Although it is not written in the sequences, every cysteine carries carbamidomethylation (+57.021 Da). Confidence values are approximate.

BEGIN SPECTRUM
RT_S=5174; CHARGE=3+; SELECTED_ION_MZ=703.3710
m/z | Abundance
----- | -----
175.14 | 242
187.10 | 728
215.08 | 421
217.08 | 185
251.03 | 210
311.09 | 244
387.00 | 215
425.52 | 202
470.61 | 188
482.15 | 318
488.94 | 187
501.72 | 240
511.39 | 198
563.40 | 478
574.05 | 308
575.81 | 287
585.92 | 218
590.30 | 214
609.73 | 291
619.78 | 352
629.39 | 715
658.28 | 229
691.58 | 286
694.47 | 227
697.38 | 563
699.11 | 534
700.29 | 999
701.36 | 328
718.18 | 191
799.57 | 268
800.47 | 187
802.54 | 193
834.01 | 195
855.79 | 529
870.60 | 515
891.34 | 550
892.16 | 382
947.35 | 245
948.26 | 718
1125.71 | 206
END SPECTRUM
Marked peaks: {"175.14": "y1", "187.10": "a2", "215.08": "b2", "482.15": "y3", "563.40": "y10++ or b11++", "619.78": "b12++", "629.39": "y4", "697.38": "precursor-H2O+++", "700.29": "y5", "701.36": "y5 isotope", "799.57": "y6", "855.79": "y15++", "870.60": "y7", "891.34": "y16++", "947.35": "y17++", "1125.71": "y10 or b11"}
Proposed sequence: TLLASDRPEAALAVAFFCR (almost certain, 99%)
Modifications: only the fixed ones
Calculated mass: 2107.0884 Da
Error: +1.3 ppm
Precursor neutral mass: 2107.091 Da

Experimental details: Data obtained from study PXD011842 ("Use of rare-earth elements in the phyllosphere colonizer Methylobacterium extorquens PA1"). Species of origin: Methylorubrum extorquens PA1. Recorded for this sample: strain: PA1; material: bacterial cells; setting: in planta (Arabidopsis thaliana phyllosphere). Proteins were digested with trypsin. Note that the data were acquired on Orbitrap Fusion with HCD fragmentation. Fragment m/z values are accurate only to about 0.5.